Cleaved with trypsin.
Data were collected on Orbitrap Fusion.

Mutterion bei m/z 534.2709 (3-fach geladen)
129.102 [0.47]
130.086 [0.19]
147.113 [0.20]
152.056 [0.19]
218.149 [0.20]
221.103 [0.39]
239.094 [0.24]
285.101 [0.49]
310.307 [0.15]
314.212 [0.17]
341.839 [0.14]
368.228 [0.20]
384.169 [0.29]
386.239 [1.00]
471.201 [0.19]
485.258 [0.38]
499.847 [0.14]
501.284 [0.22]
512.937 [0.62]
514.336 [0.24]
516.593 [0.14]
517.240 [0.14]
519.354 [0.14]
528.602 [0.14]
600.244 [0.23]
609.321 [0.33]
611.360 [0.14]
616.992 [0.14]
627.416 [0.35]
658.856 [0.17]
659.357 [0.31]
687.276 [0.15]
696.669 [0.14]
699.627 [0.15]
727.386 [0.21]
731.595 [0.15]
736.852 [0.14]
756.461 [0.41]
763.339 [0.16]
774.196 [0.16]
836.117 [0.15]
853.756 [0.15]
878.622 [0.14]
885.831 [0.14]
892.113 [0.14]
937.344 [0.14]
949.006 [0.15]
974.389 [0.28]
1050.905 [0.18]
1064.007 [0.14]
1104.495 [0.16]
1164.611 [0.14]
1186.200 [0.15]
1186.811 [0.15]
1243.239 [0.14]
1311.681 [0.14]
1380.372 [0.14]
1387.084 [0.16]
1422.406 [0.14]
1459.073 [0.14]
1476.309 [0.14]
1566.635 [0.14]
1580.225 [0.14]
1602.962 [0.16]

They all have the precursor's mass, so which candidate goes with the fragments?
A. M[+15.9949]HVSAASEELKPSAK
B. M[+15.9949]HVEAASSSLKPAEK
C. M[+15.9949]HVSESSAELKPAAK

C: M[+15.9949]HVSESSAELKPAAK.

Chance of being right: 0.99
Annotation:
386.239 y4+
512.937 prec-CH4SO+++
285.101 b2+
129.102 y1-H2O+
756.461 y7+
221.103 b2-CH4SO+
485.258 y14+++
627.416 y6+
609.321 y12++
384.169 b3+
974.389 b9+
514.336 y5+
600.244 b5+
501.284 y10++
727.386 y14++
147.113 y1+
368.228 y4-H2O+
218.149 y2+
471.201 b4+
130.086 y1-NH3+
658.856 y13++
314.212 y6++
687.276 b6+